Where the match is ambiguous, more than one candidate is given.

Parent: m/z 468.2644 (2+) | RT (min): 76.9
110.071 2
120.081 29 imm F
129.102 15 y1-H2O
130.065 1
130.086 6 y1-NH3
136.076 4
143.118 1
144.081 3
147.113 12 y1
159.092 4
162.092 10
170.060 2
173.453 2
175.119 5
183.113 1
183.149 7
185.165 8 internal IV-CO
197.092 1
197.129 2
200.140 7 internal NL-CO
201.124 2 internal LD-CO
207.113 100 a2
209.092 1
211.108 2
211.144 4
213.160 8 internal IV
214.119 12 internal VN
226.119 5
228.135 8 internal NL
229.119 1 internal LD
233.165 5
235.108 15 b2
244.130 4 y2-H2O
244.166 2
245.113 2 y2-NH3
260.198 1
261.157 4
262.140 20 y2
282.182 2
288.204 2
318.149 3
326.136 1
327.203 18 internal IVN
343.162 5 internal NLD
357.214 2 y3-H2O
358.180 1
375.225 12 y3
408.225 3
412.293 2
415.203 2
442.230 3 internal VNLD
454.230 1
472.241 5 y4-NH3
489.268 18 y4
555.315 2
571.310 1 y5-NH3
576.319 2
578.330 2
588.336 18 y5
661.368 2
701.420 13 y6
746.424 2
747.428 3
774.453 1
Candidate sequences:
- SFIVNLDK: high
Formula: C43H70N10O13
Error: +2.0 ppm
Matched intensity: 77%
Bond coverage: 6 of 7
Source protein: LytTr DNA-binding domain protein (ypdB, D5RAY8)
Protein's organism: Fusobacterium nucleatum
Neutral mass: 934.514 Da
Order not fixed by the main ion series: S1-F2

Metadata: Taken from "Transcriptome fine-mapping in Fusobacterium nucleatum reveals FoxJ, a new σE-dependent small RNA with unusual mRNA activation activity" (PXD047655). Sample: Fusobacterium nucleatum subsp. nucleatum ATCC 23726. Sample conditions: strain: ATCC 23726; material: cells; genome: NZ_CP028109.1. Proteins were proteolysed with trypsin. Setup: Orbitrap Fusion, HCD.